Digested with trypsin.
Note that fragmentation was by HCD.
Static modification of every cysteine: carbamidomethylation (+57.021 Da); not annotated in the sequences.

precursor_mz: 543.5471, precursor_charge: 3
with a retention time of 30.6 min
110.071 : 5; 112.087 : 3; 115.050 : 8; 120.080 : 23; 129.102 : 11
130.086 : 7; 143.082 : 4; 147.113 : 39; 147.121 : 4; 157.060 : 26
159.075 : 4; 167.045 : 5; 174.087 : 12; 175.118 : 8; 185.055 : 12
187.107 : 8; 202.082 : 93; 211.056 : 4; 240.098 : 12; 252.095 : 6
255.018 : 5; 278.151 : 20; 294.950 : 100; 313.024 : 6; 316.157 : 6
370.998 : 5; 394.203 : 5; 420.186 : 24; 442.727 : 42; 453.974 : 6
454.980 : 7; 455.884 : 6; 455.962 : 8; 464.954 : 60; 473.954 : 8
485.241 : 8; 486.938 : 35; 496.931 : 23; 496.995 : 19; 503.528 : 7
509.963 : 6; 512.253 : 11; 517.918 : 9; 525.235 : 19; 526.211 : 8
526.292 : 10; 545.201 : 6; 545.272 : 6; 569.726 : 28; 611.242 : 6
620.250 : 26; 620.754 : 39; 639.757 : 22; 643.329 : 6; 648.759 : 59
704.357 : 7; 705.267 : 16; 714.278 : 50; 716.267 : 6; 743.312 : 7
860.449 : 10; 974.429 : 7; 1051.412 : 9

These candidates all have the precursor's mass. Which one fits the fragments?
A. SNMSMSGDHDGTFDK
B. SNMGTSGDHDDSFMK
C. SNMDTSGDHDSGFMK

Option B, SNMGTSGDHDDSFMK. The b and y ions that match come to 4 for A, 10 for B and 5 for C.

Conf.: high, 99%
Interpreted peaks:
202.082 → b2
648.759 → y12++
714.278 → y13++
147.113 → y1
620.754 → y11++ iso1
569.726 → y10++
620.250 → y11++
120.080 → imm(F)
639.757 → y12-H2O++
278.151 → y2
174.087 → a2
185.055 → b2-NH3
512.253 → y4
129.102 → y1-H2O
1051.412 → y9
526.211 → y9++
130.086 → y1-NH3
611.242 → y11-H2O++
110.071 → imm(H)
159.075 → internal GT